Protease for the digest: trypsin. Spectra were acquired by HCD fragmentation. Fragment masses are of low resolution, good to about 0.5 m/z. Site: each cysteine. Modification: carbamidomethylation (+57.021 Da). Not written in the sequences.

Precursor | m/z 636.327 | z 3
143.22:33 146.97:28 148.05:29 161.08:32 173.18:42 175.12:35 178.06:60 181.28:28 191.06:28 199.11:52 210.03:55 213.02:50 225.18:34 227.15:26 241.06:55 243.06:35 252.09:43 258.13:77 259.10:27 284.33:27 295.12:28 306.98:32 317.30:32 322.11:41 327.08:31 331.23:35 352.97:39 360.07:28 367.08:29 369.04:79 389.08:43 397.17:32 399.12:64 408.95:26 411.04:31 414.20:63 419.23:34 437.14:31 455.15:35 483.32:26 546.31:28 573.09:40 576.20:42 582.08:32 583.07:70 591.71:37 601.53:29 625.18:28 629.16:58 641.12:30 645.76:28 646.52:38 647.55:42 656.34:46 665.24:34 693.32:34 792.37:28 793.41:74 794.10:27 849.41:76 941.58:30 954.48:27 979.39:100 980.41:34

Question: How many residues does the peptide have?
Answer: 17 residues in total.

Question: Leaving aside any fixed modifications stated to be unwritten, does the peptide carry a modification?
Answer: No, nothing to report.

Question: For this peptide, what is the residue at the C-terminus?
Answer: K (lysine).

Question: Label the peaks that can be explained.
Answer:
- y1, 146.97
- y3, 389.08
- y6, 646.52
- y7, 793.41
- y8^2, 455.15
- y9, 979.39
- b5, 629.16
- y9 iso1, 980.41

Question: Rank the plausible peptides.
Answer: EEQLETVVADFSGLLEK (prob. 99%)

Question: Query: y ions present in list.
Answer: y1, y3, y6, y7, y8 and y9.

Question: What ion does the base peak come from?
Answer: The ion y9 gives the peak at m/z 979.39; it corresponds to the last 9 residues (ADFSGLLEK), charge 1+.

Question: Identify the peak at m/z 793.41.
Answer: m/z 793.41: y7, the last 7 residues (FSGLLEK), charge 1+.

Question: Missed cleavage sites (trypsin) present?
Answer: Zero missed sites.